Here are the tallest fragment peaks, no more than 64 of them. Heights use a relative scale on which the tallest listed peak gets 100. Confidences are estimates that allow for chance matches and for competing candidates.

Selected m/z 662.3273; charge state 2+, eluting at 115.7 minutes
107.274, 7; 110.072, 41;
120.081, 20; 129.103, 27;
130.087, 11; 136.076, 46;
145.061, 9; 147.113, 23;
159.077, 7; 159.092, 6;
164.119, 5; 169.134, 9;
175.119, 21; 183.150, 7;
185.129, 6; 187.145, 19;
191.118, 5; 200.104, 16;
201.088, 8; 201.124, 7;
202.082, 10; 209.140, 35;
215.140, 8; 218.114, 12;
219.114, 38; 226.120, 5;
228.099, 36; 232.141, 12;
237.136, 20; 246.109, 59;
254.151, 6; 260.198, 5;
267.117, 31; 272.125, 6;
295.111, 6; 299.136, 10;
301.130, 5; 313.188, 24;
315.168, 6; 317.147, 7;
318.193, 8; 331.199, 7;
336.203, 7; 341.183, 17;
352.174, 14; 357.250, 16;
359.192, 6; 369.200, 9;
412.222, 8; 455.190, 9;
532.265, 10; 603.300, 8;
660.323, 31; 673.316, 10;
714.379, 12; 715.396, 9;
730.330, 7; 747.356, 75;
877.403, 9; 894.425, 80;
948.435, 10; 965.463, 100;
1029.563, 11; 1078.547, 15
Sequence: SGTIAFSGAYHGR (almost certain, 99%)
Bond coverage: 11 of 12 | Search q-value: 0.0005 | Precursor neutral mass: 1322.640 Da | Order not shown by the fragments: S1-G2
Labelled peaks:
110.072  immonium H
120.081  immonium F
136.076  immonium Y
145.061  b2
159.077  int(GT)
175.119  y1
185.129  int(IA)
187.145  int(TI-CO)
191.118  int(AF-CO)
215.140  int(TI)
218.114  a3
219.114  int(AF)
228.099  b3-H2O
232.141  y2
246.109  b3
301.130  int(YH)
331.199  a4
341.183  b4-H2O
352.174  y3-NH3
359.192  b4
369.200  y3
412.222  b5-H2O
532.265  y4
603.300  y5
660.323  y6
730.330  y7-NH3
747.356  y7
877.403  y8-NH3
894.425  y8
948.435  y9-NH3
965.463  y9
1078.547  y10

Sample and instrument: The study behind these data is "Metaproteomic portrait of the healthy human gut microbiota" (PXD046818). Digest: trypsin. Spectra from orbitrap, fragmentation method HCD.